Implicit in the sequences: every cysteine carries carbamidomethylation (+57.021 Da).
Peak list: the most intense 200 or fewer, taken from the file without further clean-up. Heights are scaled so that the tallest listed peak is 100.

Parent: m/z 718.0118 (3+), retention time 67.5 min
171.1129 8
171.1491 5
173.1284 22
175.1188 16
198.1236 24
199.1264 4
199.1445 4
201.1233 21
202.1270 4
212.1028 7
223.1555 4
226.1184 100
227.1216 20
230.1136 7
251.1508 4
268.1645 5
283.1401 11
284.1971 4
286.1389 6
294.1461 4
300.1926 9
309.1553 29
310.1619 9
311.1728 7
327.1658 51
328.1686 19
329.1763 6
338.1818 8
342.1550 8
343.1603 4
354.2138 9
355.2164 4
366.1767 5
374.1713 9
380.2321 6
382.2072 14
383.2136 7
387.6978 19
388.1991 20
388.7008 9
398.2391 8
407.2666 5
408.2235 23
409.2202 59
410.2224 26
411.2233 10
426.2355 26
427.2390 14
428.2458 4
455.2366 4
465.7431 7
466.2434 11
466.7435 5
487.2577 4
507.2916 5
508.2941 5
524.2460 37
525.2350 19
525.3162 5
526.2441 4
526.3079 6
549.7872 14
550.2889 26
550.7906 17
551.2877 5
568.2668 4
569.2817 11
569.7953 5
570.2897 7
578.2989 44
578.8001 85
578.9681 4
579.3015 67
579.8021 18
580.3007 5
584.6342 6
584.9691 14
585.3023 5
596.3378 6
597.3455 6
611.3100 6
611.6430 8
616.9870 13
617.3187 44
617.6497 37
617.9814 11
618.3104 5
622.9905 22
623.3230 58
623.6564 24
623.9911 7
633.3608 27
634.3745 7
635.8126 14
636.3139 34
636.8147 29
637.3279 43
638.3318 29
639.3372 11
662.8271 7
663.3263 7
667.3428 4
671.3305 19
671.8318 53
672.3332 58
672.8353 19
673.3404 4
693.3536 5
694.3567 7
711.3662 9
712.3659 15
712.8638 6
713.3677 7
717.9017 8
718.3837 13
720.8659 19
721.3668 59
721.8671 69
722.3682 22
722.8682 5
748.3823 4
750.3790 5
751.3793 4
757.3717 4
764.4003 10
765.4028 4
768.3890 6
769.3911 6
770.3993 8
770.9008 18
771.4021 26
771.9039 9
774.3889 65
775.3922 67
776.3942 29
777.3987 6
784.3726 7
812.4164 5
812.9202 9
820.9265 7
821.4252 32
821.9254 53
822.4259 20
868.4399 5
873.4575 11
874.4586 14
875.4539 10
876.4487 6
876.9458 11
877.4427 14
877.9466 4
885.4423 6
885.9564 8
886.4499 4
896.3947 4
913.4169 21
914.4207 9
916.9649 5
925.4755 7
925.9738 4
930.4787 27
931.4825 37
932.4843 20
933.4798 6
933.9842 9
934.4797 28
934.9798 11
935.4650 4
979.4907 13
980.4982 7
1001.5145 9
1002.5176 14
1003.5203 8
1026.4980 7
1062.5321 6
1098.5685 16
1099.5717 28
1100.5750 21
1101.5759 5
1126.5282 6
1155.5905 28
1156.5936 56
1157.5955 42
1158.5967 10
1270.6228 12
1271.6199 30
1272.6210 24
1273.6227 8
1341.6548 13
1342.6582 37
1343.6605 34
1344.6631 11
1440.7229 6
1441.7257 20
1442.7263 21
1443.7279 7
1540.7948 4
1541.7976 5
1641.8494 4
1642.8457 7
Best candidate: FGHLNSQEIM(ox)SQMPEFIK
How sure: 90%
Other candidates: none
Matched intensity: 5% | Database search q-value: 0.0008 | From protein: Cationic outer membrane protein OmpH (ompH_1, D8DT44) | Measured neutral mass: 2151.014 Da | Order not shown by the fragments: F1-H3, S6-Q7, S11-Q12, P14-E15, F16-K18
Matched peaks: y5 (633.3608); b8 (913.4169); y8 (979.4907); b5 (569.2817); y6 (764.4003); b8 M+1 (914.4207); b3 (342.1550); b7 (784.3726); b5 M+1 (570.2897); y8 M+1 (980.4982); b9 (1026.4980); y9-CH4SO (1062.5321); y9 (1126.5282); y3 (407.2666); b4 (455.2366); y6 M+1 (765.4028); b8-NH3 (896.3947)
Probable second peptide in the scan: LGIPQTVVADGPAGVHIDAYR [z=3] - b2 (171.1129); y1 (175.1188); b3 (284.1971); y2 (338.1818); y3 (409.2202); y4 (524.2460); y5 (637.3279); y6 (774.3889); y7 (873.4575); y8 (930.4787); y9 (1001.5145); y10 (1098.5685); y11 (1155.5905); y12 (1270.6228); y13 (1341.6548); y14 (1440.7229)

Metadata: Sample origin: Segatella baroniae B14. Experimental condition: strain: B14; material: cells; medium: M2-B. The proteins underwent trypsin digestion. Acquisition details: instrument Q Exactive HF, fragmentation HCD.